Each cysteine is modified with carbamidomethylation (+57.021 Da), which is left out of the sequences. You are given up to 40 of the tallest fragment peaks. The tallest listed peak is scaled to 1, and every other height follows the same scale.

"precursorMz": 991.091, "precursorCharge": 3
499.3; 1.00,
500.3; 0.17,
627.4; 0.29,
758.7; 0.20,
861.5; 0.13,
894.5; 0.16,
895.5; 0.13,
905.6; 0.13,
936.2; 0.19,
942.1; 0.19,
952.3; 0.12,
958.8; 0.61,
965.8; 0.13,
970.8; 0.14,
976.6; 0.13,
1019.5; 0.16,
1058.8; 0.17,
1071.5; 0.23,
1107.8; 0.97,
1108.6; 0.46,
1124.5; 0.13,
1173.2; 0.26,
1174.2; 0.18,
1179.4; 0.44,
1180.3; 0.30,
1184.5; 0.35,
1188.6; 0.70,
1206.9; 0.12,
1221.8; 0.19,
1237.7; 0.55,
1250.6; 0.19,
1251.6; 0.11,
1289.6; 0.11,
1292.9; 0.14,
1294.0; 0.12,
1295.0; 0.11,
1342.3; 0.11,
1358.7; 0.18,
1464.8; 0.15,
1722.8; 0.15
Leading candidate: AGGAESGPEEDALS(+79.97)LGAEACNFMQPLGGR
Confidence in the match: probable
Modifications: phosphorylation on S14
Monoisotopic mass: 2970.2525 Da
Cleavages seen: 9 of 28
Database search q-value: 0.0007
From protein: Synaptopodin 2-like protein (Synpo2l, Q8BWB1)
Observed mass: 2970.251 Da
What each peak is:
499.3; 1.00 (y5),
500.3; 0.17 (y5 M+1),
627.4; 0.29 (unassigned),
758.7; 0.20 (unassigned),
861.5; 0.13 (b18^2),
894.5; 0.16 (y16^2),
895.5; 0.13 (unassigned),
905.6; 0.13 (y8),
936.2; 0.19 (unassigned),
942.1; 0.19 (y17-H2O^2),
952.3; 0.12 (unassigned),
958.8; 0.61 (precursor-H3PO4^3),
965.8; 0.13 (unassigned),
970.8; 0.14 (unassigned),
976.6; 0.13 (unassigned),
1019.5; 0.16 (y9),
1058.8; 0.17 (b22-H3PO4^2),
1071.5; 0.23 (b12),
1107.8; 0.97 (b22^2),
1108.6; 0.46 (unassigned),
1124.5; 0.13 (unassigned),
1173.2; 0.26 (y21^2 or b23^2),
1174.2; 0.18 (unassigned),
1179.4; 0.44 (unassigned),
1180.3; 0.30 (unassigned),
1184.5; 0.35 (b13),
1188.6; 0.70 (unassigned),
1206.9; 0.12 (unassigned),
1221.8; 0.19 (y22^2),
1237.7; 0.55 (unassigned),
1250.6; 0.19 (y11),
1251.6; 0.11 (y11 M+1),
1289.6; 0.11 (unassigned),
1292.9; 0.14 (unassigned),
1294.0; 0.12 (unassigned),
1295.0; 0.11 (unassigned),
1342.3; 0.11 (b26^2),
1358.7; 0.18 (unassigned),
1464.8; 0.15 (unassigned),
1722.8; 0.15 (unassigned)

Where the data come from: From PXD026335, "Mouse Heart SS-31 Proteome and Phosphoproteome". Source organism: Mus musculus. The sample: material: heart; extract: phosphopeptide enrichment (Fe-IMAC); method: LTQ Orbitrap Velos, CID ion trap MS/MS. Peptides were produced with trypsin as the protease. Peptides were fragmented with CID. MS2 resolution: low (0.5 m/z tolerance).